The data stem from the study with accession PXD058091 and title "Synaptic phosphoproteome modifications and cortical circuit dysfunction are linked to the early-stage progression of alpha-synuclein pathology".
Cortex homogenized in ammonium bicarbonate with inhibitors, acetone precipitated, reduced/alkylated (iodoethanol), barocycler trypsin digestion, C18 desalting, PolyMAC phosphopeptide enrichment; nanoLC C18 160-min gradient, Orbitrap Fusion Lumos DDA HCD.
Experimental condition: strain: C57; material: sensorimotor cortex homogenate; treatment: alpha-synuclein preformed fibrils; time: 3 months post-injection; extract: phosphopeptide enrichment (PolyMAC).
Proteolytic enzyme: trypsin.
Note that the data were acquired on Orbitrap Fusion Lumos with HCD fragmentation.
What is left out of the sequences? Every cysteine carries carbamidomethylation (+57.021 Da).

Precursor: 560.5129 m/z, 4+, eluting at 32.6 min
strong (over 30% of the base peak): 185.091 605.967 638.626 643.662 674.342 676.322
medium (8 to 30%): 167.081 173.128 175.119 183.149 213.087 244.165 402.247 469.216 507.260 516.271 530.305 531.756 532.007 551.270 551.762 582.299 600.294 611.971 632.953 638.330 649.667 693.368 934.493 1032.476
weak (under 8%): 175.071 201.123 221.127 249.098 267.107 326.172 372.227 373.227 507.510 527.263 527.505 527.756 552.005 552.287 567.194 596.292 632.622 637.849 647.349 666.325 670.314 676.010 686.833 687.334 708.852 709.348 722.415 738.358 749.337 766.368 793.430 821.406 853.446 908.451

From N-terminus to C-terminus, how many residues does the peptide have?
Its length is 19 residues.

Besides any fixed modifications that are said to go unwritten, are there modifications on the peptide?
Yes, it bears phosphorylation on S8.

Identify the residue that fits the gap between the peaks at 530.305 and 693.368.
Spacing 163.063 -> tyrosine (Y), residue mass 163.063.

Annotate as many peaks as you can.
[(175.119, "y1"), (185.091, "a2"), (213.087, "b2"), (326.172, "b3"), (402.247, "y3"), (530.305, "y4"), (531.756, "y18^4+"), (532.007, "y18^4+ 13C"), (638.626, "y16^3+"), (674.342, "y11^2+"), (676.322, "y17^3+"), (693.368, "y5"), (708.852, "y12-H3PO4^2+"), (709.348, "y12-H3PO4^2+ 13C"), (766.368, "y13-H3PO4^2+"), (908.451, "y7")]

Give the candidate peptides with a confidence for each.
#1 DPLGARDS[+79.9663]PGRESQYQNLR 99%